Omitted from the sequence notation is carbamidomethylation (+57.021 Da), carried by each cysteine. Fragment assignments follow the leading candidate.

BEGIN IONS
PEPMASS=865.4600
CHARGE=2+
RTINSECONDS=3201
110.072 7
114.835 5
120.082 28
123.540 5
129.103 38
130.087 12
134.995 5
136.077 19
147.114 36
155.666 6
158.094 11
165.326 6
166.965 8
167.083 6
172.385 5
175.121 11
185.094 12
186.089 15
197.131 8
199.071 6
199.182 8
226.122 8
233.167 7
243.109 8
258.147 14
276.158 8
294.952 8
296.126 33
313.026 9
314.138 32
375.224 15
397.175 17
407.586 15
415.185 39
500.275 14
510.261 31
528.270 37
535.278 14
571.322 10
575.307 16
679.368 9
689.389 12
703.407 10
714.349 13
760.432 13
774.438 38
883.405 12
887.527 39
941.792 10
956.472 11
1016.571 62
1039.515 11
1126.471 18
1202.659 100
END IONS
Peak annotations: {"y1 +K": 147.114, "y2 +E": 276.158, "y3 +V": 375.224, "y5 +AE": 575.307, "y6 +K": 703.407, "y7 +A": 774.438, "y8 +I": 887.527, "y9 +E": 1016.571, "y10 +W": 1202.659, "b2 +PS": 185.094, "b3 +E": 314.138, "b4 +T": 415.185, "b5 +L": 528.270, "b6 +W": 714.349, "b8 +EI": 956.472, "y1-H2O": 129.103, "y1-NH3": 130.087, "y2-H2O": 258.147, "y9-NH3++": 500.275, "b2-H2O": 167.083, "b3-H2O": 296.126, "b4-H2O": 397.175, "b5-H2O": 510.261}
ID: PSETLWEIAKAEVEK
Confidence: 0.99
Modified residues: none; Monoisotopic mass: 1728.8934 Da; Mass error: +7.0 ppm; Cleavages seen: 12 of 14

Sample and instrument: Sample: Homo sapiens. Proteolysis was carried out with trypsin. The data were collected using HCD fragmentation.